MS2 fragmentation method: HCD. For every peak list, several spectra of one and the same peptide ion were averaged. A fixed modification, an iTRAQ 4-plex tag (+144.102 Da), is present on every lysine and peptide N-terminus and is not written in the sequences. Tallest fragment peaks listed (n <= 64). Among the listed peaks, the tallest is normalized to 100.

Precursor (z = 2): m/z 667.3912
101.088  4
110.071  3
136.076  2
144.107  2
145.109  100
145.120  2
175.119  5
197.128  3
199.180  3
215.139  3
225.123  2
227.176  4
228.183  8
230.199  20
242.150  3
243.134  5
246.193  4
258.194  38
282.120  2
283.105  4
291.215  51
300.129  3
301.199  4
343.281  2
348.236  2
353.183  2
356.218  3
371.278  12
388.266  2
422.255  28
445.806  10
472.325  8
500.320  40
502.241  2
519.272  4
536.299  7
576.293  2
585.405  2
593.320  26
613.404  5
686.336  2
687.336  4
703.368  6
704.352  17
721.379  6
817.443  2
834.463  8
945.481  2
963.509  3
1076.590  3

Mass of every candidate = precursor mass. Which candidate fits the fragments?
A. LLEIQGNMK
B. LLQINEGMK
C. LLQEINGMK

Option A.

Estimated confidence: 99%
Marked peaks: y1 = 291.215, y2 = 422.255, y3 = 536.299, y4 = 593.320, y5 = 721.379, y6 = 834.463, y7 = 963.509, y8 = 1076.590, b1 = 258.194, b2 = 371.278, b3 = 500.320, b4 = 613.404, y3-NH3 = 519.272, y4-NH3 = 576.293, y5-NH3 = 704.352, y6-NH3 = 817.443, a1 = 230.199, a2 = 343.281, a3 = 472.325, a4 = 585.405, internal LE-CO = 215.139, internal LE-H2O = 225.123, internal IQ = 242.150, internal LE = 243.134, internal QGN = 300.129, internal LEI = 356.218, cleaved tag = 145.109